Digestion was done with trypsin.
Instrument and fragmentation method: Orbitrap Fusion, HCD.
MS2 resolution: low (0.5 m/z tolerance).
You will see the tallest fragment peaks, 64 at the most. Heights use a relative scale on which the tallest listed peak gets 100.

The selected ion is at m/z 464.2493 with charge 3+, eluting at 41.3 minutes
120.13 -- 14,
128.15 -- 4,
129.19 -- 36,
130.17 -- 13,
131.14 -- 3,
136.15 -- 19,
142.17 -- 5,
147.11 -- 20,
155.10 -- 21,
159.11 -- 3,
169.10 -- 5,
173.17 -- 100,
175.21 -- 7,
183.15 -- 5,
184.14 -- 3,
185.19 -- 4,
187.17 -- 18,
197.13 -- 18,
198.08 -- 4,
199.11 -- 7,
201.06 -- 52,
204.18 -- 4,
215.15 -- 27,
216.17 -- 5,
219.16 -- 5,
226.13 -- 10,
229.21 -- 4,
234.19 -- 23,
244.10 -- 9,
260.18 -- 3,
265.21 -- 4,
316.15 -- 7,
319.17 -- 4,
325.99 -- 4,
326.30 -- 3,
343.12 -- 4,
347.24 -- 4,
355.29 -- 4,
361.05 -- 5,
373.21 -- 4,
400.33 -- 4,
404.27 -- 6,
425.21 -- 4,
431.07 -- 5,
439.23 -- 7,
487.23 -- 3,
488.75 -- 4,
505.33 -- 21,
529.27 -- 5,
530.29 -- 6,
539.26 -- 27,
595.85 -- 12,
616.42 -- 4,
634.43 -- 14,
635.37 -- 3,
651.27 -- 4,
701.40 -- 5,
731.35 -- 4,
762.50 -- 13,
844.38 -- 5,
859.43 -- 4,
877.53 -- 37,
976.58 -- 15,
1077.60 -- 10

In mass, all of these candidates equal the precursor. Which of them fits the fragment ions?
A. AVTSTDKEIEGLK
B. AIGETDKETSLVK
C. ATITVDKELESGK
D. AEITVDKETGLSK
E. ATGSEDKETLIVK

Option D: AEITVDKETGLSK.

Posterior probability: 0.99
Peak annotations:
y1 147.11
y2 234.19
y3 347.24
y4 404.27
y5 505.33
y6 634.43
y7 762.50
y8 877.53
y8 2+ 439.23
y9 976.58
y9 2+ 488.75
y10 1077.60
y10 2+ 539.26
y11 2+ 595.85
b2 201.06
y1-H2O 129.19
b2-H2O 183.15
a2 173.17
y6 M+1 635.37